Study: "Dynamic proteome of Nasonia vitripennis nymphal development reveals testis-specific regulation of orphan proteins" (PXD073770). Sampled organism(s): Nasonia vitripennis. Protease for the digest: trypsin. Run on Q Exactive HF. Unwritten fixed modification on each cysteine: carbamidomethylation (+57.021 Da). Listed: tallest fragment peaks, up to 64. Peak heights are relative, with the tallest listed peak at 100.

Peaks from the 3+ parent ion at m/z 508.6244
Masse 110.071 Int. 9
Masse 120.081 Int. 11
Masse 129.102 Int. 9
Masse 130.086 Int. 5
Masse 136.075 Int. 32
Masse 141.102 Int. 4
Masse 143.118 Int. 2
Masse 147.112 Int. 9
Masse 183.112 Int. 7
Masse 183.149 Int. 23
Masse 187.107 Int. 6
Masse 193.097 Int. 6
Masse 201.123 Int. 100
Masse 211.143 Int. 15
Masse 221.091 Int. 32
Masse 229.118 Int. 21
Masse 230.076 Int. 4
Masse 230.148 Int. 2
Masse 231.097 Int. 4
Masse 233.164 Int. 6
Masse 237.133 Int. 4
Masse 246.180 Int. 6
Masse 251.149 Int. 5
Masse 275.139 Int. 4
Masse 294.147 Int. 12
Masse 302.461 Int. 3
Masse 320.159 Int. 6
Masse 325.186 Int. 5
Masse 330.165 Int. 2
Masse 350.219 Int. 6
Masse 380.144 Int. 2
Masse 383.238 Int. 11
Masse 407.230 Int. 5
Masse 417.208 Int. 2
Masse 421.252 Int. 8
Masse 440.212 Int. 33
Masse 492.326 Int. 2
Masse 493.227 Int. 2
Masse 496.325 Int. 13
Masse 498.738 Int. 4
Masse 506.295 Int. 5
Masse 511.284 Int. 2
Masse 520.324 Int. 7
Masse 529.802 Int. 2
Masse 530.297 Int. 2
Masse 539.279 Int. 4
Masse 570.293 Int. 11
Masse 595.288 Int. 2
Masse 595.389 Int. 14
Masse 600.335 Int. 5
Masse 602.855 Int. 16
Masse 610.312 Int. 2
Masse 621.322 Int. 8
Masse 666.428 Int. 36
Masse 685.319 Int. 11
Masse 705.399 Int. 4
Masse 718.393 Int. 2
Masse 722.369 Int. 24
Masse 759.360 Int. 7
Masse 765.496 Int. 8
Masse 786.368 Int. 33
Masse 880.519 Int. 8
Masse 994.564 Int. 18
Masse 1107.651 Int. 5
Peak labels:
mz,ion
147.112,y1
246.180,y2
383.238,y3
496.325,y4
595.389,y5
666.428,y6
765.496,y7
880.519,y8
994.564,y9
1107.651,y10
602.855,y11++
221.091,b2
320.159,b3
417.208,b4
530.297,b5
759.360,b7
129.102,y1-H2O
130.086,y1-NH3
193.097,a2
325.186,int(PLN)
350.219,int(VLH)
421.252,int(AVLH)
440.212,int(PLND)
539.279,int(PLNDV)
110.071,imm H
136.075,imm Y
Best candidate: YGVPLNDVAVLHVK (confident, 99%)
Modifications: none | Molecular formula: C71H114N18O19 | Precursor error: +0.4 ppm | Intensity explained: 46% | Cleavages seen: 12 of 13 | Residues whose order the peaks leave open: Y1-G2